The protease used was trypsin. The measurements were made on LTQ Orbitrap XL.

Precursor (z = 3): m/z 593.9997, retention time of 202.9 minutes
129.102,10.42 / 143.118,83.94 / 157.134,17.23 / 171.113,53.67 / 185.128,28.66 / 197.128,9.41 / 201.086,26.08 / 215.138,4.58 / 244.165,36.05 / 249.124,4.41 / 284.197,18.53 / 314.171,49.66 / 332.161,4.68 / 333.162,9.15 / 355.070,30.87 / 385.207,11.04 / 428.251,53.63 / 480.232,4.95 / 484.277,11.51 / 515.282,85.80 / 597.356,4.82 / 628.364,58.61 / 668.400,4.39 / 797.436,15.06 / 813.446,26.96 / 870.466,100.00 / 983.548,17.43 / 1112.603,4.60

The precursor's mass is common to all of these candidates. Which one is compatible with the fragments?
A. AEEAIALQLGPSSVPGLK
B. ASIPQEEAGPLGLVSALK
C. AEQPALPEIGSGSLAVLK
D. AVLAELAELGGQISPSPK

D - AVLAELAELGGQISPSPK.

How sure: high
Identified fragments:
y(1)-H2O 129.102
a(2) 143.118
internal LA-CO 157.134
b(2) 171.113
internal LA 185.128
internal AE 201.086
y(2) 244.165
b(3) 284.197
y(3)-NH3 314.171
internal AELA 385.207
y(4) 428.251
b(5) 484.277
y(5) 515.282
b(6) 597.356
y(6) 628.364
b(7) 668.400
b(8) 797.436
y(8) 813.446
y(9) 870.466
y(10) 983.548
y(11) 1112.603